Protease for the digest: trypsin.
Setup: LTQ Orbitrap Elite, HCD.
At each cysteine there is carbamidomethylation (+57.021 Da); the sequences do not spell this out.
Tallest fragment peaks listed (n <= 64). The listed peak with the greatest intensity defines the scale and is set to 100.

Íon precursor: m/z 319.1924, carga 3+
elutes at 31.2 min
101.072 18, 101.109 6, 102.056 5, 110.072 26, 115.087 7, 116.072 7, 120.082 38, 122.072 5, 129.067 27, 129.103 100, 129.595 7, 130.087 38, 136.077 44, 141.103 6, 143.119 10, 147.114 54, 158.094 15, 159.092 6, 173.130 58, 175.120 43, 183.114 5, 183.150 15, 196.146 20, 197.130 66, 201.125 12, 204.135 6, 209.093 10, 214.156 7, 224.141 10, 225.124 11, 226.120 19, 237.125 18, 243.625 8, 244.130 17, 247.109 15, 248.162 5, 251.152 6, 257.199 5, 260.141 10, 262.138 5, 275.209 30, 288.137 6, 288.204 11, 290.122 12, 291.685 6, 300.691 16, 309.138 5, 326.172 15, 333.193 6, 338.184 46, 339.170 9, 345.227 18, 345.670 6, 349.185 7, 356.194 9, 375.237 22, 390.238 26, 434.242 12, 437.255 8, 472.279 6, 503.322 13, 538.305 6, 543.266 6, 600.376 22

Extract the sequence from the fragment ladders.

The precursor's neutral mass is 954.555 Da, given m/z 319.1924 and charge 3+.

y ladder, read from the C-terminal end, beginning with water plus a proton (19.018):
y1 147.114: +128.096 = K
y2 275.209: +128.095 = K
y3 390.238: +115.029 = D
y4 503.322: +113.084 = L/I
y5 600.376: +97.054 = P
Going from the last y ion to the whole peptide (MH+): 355.19 = unidentified residues

That gives <355.19>PLDKK; these steps do not settle the rest. L = Leu or Ile.

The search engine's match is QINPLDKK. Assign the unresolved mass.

- QIN: calculated 355.186, observed 355.19
Its calculated mass is 954.550 Da, and the precursor gives 954.555.

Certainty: very strong, 99%
Annotated peaks:
ion	m/z
y1-H2O	129.103
y1	147.114
b3-H2O	338.184
y1-NH3	130.087
y2	275.209
y3	390.238
y5	600.376
a1	101.072
y5++	300.691
int(PLD)	326.172
y4	503.322
b2-NH3	225.124
b2-H2O	224.141
b3	356.194
b3-NH3	339.170
y2-NH3++	129.595
a2	214.156
imm K	101.109
y5-H2O++	291.685
y2-H2O	257.199